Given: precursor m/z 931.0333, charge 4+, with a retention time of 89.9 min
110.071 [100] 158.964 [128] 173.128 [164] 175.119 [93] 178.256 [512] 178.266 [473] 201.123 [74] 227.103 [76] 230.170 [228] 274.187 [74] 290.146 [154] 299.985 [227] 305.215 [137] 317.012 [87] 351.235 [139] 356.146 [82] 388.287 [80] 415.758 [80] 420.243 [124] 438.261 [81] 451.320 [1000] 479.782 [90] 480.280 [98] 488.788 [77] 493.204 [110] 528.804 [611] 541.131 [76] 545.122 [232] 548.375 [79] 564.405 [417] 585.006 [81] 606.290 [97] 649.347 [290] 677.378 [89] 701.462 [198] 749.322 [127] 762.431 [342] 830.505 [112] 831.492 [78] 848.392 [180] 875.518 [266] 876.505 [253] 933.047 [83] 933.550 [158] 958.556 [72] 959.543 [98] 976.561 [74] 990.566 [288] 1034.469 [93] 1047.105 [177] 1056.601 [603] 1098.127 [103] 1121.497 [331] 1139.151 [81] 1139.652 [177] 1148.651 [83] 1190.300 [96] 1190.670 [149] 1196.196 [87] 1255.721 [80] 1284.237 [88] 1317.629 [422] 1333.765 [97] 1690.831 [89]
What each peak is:
451.320: y1
564.405: y2
701.462: y3
351.235: y3^2
830.505: y4
415.758: y4^2
959.543: y5
480.280: y5^2
1056.601: y6
528.804: y6^2
420.243: b1
649.347: b3
762.431: b4
875.518: b5
976.561: b6
1190.670: b8
876.505: b10^2
933.047: b11^2
990.566: b12^2
1047.105: b13^2
958.556: b6-H2O
1139.151: b15-H2O^2
173.128: TV-CO internal
201.123: TV internal
227.103: PE internal
356.146: PEE internal
493.204: PEEH internal
606.290: PEEHI internal
677.378: DEK(tmtpro) internal
110.071: imm H
305.215: tag ion
933.550: b11^2 isotope
1139.652: b15-H2O^2 isotope
ID: (tmtpro)-DTQLITVDEK(tmtpro)LDITTLTGVPEEHIK(tmtpro)
Confidence: firm, 99%
Next best: nothing close
Modified residues: a TMTpro tag on the N-terminus, a TMTpro tag on K10 and a TMTpro tag on K25
Calculated mass: 3720.1019 Da
Error: +0.6 ppm
Intensity explained: 59%
Bonds covered: 16 of 24
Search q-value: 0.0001
Protein: NADH dehydrogenase [ubiquinone] iron-sulfur protein 4, mitochondrial (Ndufs4, Q9CXZ1)
Position in protein: 49-73
Protein's organism: Mus musculus
Observed mass: 3720.104 Da
Order taken from the database: T2-Q3, V7-D8, E9-K10, T14-V19

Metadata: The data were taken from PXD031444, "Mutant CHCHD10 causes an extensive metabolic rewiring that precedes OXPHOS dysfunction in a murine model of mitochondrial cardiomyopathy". Derived from Mus musculus. The sample: material: heart. Enzymatic digestion was performed using trypsin. Setup: Orbitrap Fusion Lumos, HCD.